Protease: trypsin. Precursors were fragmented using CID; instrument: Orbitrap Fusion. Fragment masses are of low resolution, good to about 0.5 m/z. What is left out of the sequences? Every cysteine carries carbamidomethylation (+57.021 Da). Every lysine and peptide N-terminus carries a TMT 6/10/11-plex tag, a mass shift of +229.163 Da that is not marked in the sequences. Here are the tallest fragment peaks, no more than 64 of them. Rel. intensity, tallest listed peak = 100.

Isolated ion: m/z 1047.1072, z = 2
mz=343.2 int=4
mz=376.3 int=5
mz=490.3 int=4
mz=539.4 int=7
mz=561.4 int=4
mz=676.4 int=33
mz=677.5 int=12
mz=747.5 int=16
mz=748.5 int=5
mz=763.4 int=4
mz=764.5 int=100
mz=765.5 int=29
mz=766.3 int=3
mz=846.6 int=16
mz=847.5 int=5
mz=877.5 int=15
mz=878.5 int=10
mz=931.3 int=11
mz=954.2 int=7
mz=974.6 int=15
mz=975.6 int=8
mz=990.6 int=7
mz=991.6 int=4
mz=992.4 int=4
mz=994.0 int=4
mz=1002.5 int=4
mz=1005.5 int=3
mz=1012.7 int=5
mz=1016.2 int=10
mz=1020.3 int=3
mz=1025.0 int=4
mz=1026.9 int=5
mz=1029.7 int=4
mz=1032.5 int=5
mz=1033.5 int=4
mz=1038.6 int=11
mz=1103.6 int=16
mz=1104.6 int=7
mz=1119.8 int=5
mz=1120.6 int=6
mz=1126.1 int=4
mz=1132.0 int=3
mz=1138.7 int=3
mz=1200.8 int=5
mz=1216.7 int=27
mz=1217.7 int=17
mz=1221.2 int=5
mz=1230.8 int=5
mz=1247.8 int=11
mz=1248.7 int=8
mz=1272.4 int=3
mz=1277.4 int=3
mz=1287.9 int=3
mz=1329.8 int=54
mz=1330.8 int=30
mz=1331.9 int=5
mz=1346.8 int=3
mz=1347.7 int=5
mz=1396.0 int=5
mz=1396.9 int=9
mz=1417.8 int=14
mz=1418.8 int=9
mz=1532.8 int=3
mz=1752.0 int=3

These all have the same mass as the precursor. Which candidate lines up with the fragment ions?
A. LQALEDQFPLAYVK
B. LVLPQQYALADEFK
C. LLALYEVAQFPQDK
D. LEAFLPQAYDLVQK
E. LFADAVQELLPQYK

E = LFADAVQELLPQYK.

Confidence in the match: 99%
Peak annotations:
376.3  y1
539.4  y2
764.5  y4
877.5  y5
990.6  y6
1119.8  y7
1247.8  y8
1346.8  y9
1417.8  y10
1532.8  y11
343.2  b1
490.3  b2
561.4  b3
676.4  b4
747.5  b5
846.6  b6
974.6  b7
1103.6  b8
1216.7  b9
1329.8  b10
1230.8  y8-17
677.5  b4 M+1
748.5  b5 M+1
765.5  y4 M+1
847.5  b6 M+1
878.5  y5 M+1
975.6  b7 M+1
991.6  y6 M+1
1104.6  b8 M+1
1217.7  b9 M+1
1248.7  y8 M+1
1330.8  b10 M+1
1418.8  y10 M+1